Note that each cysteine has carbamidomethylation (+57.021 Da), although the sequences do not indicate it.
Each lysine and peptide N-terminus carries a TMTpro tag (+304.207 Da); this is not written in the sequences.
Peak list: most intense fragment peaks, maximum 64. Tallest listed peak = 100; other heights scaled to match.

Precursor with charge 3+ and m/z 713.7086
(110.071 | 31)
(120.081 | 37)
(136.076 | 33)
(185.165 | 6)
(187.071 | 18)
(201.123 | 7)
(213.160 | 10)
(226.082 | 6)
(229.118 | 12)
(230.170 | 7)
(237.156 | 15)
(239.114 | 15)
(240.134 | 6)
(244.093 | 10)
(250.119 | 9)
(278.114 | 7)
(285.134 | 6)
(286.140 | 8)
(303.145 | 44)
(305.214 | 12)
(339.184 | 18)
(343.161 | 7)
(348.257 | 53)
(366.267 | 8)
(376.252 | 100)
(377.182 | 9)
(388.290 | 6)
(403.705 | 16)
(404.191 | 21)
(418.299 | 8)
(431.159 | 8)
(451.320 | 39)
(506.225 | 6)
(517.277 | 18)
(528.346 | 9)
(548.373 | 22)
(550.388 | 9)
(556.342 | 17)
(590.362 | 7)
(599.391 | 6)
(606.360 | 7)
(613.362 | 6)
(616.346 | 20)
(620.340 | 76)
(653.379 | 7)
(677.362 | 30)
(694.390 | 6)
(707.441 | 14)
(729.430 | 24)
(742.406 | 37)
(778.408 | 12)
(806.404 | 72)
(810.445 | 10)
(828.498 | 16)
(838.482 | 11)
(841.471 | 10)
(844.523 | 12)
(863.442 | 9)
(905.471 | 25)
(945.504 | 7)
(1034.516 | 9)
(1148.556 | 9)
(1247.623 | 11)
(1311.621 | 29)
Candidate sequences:
- APM[Oxidation]GEVENYVIVLTHF - fairly high
- AP[Oxidation]MGEVENYVIVLTHF - very low
The peaks do not settle the modification site.
Modified residues: oxidation on M3
Explained intensity: 77%
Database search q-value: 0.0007
Observed mass: 2138.104 Da
Termini: one end was not made by the enzyme
Peak assignments for the first candidate: y2 +HF at 303.145; y3 +T at 404.191; y4 +L at 517.277; y5 +V at 616.346; y6 +I at 729.430; y7 +V at 828.498; b1 +A at 376.252; b3 +PM[Oxidation] at 620.340; b4 +G at 677.362; b5 +E at 806.404; b6 +V at 905.471; b7 +E at 1034.516; b8 +N at 1148.556; b9 +Y at 1311.621; y2-H2O at 285.134; b3-CH4SO at 556.342; b4-CH4SO at 613.362; b5-CH4SO at 742.406; b6-CH4SO at 841.471; b9-CH4SO at 1247.623; a1 at 348.257; a5 at 778.408; int. VI-CO at 185.165; int. GE at 187.071; int. EV-CO at 201.123; int. VI at 213.160; int. EN-H2O at 226.082; int. EV at 229.118; int. TH at 239.114; int. EN at 244.093; int. NY-CO at 250.119; int. NY at 278.114; int. GEV at 286.140; int. VEN at 343.161; int. NYV at 377.182; int. PM[Oxidation]GE at 431.159; int. VENY at 506.225; imm H at 110.071; imm F at 120.081; imm Y at 136.076; tag ion at 305.214

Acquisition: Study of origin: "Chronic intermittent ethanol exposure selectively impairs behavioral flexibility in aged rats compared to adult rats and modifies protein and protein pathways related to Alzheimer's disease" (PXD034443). organism=Rattus norvegicus. Experimental condition: material: hippocampus; time: aged (70 weeks old at start); tmt mix: ethanol gavage and water gavage rats; fraction: 17. The proteins underwent trypsin digestion. Tandem mass spectra were obtained on Q Exactive HF.